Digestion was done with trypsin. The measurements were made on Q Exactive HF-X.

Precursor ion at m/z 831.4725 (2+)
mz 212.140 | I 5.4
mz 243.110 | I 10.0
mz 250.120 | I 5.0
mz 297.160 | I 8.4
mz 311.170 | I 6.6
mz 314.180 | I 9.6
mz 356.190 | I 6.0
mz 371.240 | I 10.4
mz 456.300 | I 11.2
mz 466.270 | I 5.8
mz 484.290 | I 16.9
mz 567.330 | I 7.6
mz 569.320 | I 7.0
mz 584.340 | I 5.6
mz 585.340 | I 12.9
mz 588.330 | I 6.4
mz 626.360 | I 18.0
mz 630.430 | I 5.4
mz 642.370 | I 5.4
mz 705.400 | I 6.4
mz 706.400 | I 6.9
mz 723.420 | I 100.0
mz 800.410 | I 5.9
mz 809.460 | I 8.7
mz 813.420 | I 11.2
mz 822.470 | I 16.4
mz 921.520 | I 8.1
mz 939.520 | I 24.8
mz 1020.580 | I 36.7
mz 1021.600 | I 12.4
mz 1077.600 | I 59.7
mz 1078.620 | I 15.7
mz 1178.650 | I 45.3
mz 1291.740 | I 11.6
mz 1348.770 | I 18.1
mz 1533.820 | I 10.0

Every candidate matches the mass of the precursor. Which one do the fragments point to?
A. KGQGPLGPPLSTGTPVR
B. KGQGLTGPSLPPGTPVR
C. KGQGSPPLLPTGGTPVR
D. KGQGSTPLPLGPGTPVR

B. b and y ions matched: 6 for A, 14 for B, 6 for C and 7 for D.

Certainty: 99%
Peak labels: 371.24 -> y3, 626.36 -> y6, 723.42 -> y7, 1020.58 -> y10, 1077.60 -> y11, 1178.65 -> y12, 1291.74 -> y13, 1348.77 -> y14, 1533.82 -> y16, 314.18 -> b3, 484.29 -> b5, 585.34 -> b6, 939.52 -> b10, 567.33 -> b12^2, 705.40 -> y7-H2O, 706.40 -> y7-NH3, 297.16 -> b3-NH3, 466.27 -> b5-H2O, 921.52 -> b10-H2O, 822.47 -> parent-H2O^2, 243.11 -> int(GQG), 356.19 -> int(GQGL)